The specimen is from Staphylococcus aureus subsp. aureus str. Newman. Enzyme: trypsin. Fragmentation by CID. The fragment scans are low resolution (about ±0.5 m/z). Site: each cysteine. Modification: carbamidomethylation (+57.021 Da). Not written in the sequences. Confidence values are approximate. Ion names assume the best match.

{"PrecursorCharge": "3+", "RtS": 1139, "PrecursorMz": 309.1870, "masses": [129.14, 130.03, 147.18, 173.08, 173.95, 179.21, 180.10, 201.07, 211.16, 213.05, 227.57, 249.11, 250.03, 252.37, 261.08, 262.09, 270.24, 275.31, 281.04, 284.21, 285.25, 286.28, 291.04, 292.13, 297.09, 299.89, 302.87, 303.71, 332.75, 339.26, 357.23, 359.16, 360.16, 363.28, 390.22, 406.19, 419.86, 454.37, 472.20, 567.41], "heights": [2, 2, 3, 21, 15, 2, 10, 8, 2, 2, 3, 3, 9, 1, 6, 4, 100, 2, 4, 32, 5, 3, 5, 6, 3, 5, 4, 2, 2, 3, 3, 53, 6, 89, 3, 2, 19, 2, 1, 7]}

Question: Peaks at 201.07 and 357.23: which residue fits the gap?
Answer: Spacing 156.16 -> arginine (R), residue mass 156.10.

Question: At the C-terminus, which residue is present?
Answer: K, that is, lysine.

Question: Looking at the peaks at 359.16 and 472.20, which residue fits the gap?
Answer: A residue mass of 113.08, that of leucine or isoleucine (L/I), matches the observed gap of 113.04.

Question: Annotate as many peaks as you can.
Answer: 147.18 = y1 +K; 359.16 = y3 +PD; 180.10 = y3++; 472.20 = y4 +L; 363.28 = y6++ +RP; 419.86 = y7++ +L; 201.07 = b2 +SL; 357.23 = b3 +R; 567.41 = b5 +PL; 284.21 = b5++; 390.22 = b7++ +PD; 130.03 = y1-NH3; 339.26 = b3-H2O; 173.08 = a2; 360.16 = y3 isotope

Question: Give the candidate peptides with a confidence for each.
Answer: SLRPLPDK
Match confidence: 99%
Runners-up: none

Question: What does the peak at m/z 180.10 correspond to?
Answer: Identity of m/z 180.10: y3++ - the last 3 residues (PDK), charge 2+.

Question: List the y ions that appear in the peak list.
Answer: y1, y3, y4, y6 and y7.

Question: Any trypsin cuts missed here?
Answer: Missed sites: 0.